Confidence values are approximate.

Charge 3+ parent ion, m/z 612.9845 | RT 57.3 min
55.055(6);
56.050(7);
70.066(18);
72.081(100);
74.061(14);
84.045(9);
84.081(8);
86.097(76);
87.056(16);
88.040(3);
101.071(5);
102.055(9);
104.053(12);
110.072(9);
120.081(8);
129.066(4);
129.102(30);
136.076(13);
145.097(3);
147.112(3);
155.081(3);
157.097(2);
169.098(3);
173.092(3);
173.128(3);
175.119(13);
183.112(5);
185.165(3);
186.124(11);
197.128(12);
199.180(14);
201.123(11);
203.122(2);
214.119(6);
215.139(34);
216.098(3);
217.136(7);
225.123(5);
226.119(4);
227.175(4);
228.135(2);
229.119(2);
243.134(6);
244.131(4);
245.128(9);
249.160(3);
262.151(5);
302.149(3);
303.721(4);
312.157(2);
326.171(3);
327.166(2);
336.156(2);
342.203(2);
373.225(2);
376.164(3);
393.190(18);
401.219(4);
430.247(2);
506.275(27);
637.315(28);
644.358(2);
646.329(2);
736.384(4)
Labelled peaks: 70.066 imm(P) | 72.081 imm(V) | 74.061 imm(T) | 84.045 imm(E-H2O) | 84.081 imm(K-NH3) | 86.097 imm(L/I) | 87.056 imm(N) | 88.040 imm(D) | 102.055 a1 | 104.053 imm(M) | 120.081 imm(F) | 129.102 int. GV-CO | 157.097 int. GV | 175.119 y1 | 186.124 int. VN-CO | 214.119 int. VN | 215.139 a2 | 225.123 b2-H2O | 243.134 b2 | 244.131 int. DK | 245.128 int. PF | 262.151 y2 | 302.149 int. PFG | 326.171 b3-H2O | 373.225 int. KPF | 376.164 y3-NH3 | 393.190 y3 | 401.219 int. PFGV | 430.247 int. KPFG | 506.275 y4 | 637.315 y5 | 736.384 y6
Putative peptide: ELTDKPFGVNVMLMSR
ID confidence: probable
Modifications: none | Error: +2.3 ppm | Matched intensity: 77% | Backbone bonds with an ion: 7 of 15 | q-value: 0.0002 | Residues whose order the peaks leave open: E1-L2, T3-N10

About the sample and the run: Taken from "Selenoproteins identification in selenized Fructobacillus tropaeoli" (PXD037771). Sampled organism(s): Fructobacillus tropaeoli. Experimental condition: strain: CRL 2034; material: cell-free extract; medium: MRSf; time: 24 h growth; extract: size-exclusion chromatography selenium peak fraction, trypsin digest. Digest: trypsin. Which instrument and fragmentation? Q Exactive HF and HCD.